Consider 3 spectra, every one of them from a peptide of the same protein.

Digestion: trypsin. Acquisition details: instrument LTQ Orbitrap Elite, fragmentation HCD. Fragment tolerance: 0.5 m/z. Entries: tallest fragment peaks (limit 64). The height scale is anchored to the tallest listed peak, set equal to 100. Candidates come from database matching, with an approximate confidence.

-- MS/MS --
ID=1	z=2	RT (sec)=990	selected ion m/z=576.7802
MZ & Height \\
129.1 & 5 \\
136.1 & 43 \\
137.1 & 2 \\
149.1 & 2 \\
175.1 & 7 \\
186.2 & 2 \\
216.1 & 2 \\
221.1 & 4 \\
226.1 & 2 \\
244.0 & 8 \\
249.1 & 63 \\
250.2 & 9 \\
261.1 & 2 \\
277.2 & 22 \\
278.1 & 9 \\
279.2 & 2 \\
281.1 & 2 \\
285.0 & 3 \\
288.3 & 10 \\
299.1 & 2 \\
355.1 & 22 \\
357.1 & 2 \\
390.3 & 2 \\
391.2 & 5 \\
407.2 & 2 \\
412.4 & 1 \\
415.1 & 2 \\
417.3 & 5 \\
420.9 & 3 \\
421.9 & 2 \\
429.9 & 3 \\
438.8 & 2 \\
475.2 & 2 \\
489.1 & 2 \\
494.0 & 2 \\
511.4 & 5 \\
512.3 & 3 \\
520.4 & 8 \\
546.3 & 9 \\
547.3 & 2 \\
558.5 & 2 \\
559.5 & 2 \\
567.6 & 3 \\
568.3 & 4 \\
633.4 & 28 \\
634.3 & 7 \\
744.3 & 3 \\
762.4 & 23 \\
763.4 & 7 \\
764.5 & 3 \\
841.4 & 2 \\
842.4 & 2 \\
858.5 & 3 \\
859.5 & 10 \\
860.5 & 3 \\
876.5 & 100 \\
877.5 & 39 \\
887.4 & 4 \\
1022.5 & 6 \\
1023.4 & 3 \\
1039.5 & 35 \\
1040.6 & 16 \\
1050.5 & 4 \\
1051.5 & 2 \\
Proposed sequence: IYNESEEIR
Estimated confidence: 99%
Identified fragments: 876.5: y7, 249.1: a2, 136.1: imm Y, 877.5: y7+i, 1039.5: y8, 633.4: y5, 762.4: y6, 277.2: b2, 1040.6: y8+i, 859.5: y7-NH3, 288.3: y2, 546.3: y4, 763.4: y6+i, 634.3: y5+i, 175.1: y1, 1022.5: y8-NH3, 391.2: b3, 417.3: y3, 1023.4: y8-NH3+i, 860.5: y7-NH3+i, 744.3: y6-H2O, 858.5: y7-H2O, 438.8: y7^2, 547.3: y4+i

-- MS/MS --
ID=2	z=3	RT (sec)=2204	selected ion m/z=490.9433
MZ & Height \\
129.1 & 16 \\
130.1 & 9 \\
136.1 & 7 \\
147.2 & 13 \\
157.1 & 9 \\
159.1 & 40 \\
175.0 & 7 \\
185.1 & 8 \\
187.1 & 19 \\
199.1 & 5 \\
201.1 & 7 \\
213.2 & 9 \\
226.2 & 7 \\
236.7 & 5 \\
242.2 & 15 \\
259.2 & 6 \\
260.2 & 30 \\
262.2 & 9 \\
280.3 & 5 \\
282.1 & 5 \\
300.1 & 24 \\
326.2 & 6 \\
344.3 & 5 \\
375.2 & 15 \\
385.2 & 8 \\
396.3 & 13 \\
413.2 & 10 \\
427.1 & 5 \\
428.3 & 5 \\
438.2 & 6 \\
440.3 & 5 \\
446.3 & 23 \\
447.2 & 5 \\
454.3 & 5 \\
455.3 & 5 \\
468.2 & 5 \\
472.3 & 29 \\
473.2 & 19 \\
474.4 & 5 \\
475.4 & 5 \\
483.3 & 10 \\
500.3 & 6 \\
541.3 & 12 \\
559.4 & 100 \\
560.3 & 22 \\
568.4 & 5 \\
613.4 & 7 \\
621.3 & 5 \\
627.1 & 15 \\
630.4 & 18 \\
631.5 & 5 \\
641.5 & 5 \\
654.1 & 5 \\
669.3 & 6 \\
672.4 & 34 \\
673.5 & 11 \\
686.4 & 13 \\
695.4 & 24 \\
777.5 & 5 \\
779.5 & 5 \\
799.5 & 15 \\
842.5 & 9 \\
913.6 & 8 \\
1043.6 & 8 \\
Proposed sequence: SVLQSGNLISPDIK
Estimated confidence: 99%
Identified fragments: 559.4: y5, 159.1: a2, 672.4: y6, 260.2: y2, 472.3: y4, 300.1: b3, 560.3: y5+i, 187.1: b2, 129.1: y1-H2O, 799.5: b8, 242.2: y2-H2O, 375.2: y3, 147.2: y1, 686.4: b7, 541.3: y5-H2O, 673.5: y6+i, 1043.6: y10, 500.3: b10^2, 282.1: b3-H2O, 454.3: y4-H2O, 236.7: y4^2, 280.3: y5^2

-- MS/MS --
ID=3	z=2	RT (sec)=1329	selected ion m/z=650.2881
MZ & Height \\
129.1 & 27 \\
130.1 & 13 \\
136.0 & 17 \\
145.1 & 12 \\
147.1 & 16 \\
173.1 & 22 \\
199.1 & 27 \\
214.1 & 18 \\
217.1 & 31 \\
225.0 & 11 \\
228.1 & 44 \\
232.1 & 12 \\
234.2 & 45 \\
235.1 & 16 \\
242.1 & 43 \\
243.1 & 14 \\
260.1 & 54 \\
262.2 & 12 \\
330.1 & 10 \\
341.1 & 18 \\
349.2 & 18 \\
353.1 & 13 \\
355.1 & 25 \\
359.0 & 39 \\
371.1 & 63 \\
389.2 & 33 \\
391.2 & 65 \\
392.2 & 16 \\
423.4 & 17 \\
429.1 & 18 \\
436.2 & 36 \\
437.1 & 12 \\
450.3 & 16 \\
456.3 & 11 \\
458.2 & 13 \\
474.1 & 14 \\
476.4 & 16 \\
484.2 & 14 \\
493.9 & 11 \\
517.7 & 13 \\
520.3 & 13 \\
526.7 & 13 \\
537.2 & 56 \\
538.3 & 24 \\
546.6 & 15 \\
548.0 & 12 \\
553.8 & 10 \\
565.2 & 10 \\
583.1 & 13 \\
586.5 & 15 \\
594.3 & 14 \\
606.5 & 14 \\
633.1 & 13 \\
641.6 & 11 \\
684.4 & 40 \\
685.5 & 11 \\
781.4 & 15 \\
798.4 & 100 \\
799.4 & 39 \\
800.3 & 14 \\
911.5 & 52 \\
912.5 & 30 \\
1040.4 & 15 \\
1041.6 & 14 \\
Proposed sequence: DGSEINFTSDSK
Estimated confidence: 99%
Identified fragments: 798.4: y7, 371.1: b4-H2O, 537.2: y5, 260.1: b3, 911.5: y8, 234.2: y2, 242.1: b3-H2O, 684.4: y6, 799.4: y7+i, 436.2: y4, 389.2: b4, 912.5: y8+i, 129.1: y1-H2O, 538.3: y5+i, 173.1: b2, 349.2: y3, 147.1: y1, 1040.4: y9, 781.4: y7-NH3, 484.2: b5-H2O, 232.1: a3, 437.1: y4+i, 145.1: a2, 456.3: y8^2, 685.5: y6+i

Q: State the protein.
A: Uncharacterized protein (Ccel_1064, B8HZS3, Ruminiclostridium cellulolyticum).

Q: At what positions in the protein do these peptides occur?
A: DGSEINFTSDSK (121-132), SVLQSGNLISPDIK (204-217), IYNESEEIR (218-226).

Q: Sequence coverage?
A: Out of 230 residues, 35; that is 15%.